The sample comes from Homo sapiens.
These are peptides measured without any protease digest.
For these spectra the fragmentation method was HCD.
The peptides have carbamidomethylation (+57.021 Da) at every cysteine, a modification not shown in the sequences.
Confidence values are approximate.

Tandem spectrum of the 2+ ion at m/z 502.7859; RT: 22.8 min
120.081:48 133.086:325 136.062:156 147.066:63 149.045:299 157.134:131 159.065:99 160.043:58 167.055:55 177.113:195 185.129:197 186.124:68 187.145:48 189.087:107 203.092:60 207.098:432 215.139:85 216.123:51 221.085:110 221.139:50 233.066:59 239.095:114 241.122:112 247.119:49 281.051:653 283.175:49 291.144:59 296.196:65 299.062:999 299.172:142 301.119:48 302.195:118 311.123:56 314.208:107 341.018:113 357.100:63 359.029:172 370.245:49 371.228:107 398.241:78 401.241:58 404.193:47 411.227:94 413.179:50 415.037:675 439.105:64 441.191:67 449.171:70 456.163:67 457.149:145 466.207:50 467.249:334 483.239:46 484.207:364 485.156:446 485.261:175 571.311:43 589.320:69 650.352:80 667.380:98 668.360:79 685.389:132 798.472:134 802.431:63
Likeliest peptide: LANVSTVLTS
P(correct): 99%
Alternatives: none in contention
PTMs: none
Theoretical neutral mass: 1003.5550 Da
Precursor error: +2.3 ppm
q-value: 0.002
Residues whose order the peaks leave open: L1-A2, S5-V7, T9-S10
Annotation: a2 at 157.134 | b2 at 185.129 | y2-18 at 189.087 | y2 at 207.098 | internal-TVL-18 at 296.196 | b3 at 299.172 | internal-TVL at 314.208 | a4 at 370.245 | b4 at 398.241 | y4-18 at 401.241 | y6-18 at 589.320 | b7-18 at 667.380 | b7-17 at 668.360 | b7 at 685.389 | b8 at 798.472 | y8-18 at 802.431